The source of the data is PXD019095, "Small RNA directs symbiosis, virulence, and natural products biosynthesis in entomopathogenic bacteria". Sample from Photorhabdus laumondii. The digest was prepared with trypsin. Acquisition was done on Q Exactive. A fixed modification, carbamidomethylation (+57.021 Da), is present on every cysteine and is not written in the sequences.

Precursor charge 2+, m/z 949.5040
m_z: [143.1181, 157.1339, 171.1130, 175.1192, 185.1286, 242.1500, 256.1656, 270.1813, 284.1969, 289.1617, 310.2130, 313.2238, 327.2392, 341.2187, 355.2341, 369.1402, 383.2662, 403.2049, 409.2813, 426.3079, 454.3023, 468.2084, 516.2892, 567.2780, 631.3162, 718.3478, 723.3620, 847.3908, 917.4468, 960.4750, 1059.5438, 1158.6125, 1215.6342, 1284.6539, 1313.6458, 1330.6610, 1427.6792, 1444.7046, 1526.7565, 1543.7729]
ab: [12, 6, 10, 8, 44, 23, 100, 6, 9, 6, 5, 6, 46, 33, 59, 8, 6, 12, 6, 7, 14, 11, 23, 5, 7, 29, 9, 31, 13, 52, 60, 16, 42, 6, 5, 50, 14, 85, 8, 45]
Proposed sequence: IAAVVNN[Deamidated]GVVLESDINNR
Posterior probability: 0.99
Modifications: deamidation on N7 | Theoretical neutral mass: 1896.9905 Da | Error: +1.5 ppm | Share of listed intensity explained: 92% | Cleavages seen: 16 of 17 | Organism: Photorhabdus laumondii | Neutral mass: 1896.993 Da | Residues whose order the peaks leave open: I1-A2
Interpreted peaks: y1 (175.1192); y2 (289.1617); y3 (403.2049); y4 (516.2892); y5 (631.3162); y6 (718.3478); y7 (847.3908); y8 (960.4750); y9 (1059.5438); y10 (1158.6125); y11 (1215.6342); y12 (1330.6610); y13 (1444.7046); y14 (1543.7729); b2 (185.1286); b3 (256.1656); b4 (355.2341); b5 (454.3023); y12-17 (1313.6458); y13-17 (1427.6792); y14-17 (1526.7565); b8-17 (723.3620); a2 (157.1339); a4 (327.2392); a5 (426.3079); int. AV-28 (143.1181); int. AV (171.1130); int. AAV (242.1500); int. AVV (270.1813); int. AAVV (341.2187)